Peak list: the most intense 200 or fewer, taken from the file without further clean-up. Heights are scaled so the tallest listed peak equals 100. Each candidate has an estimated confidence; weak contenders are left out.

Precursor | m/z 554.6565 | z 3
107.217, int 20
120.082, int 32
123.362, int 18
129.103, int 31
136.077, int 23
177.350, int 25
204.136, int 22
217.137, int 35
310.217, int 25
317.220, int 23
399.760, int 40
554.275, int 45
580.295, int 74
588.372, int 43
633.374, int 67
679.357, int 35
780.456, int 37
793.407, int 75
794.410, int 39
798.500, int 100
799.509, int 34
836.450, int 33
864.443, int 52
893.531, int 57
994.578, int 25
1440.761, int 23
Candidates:
#1 RFEFVNAPLTGILGK	0.99
Elemental formula: C78H124N20O20
Bond coverage: 7 of 14
Stretches of unproven order: R1-F4, P8-L9, T10-I12, G14-K15
Explained peaks: 798.500 y8, 793.407 b6, 580.295 b4, 864.443 b7, 588.372 y6, 399.760 y8(2+), 794.410 b6 isotope, 679.357 b5, 799.509 y8 isotope, 836.450 a7, 120.082 immonium F, 129.103 y1-H2O, 317.220 y3, 204.136 y2

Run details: Experimental condition: material: cells; genotype: wild type; treatment: electron donor: ethanol; dose: 20 mM; medium: sulfate basal medium with cobalt and vitamin B12; time: mid-exponential phase. Peptides were generated by digestion with trypsin. The spectra come from Orbitrap Exploris 480, and fragmentation was by HCD.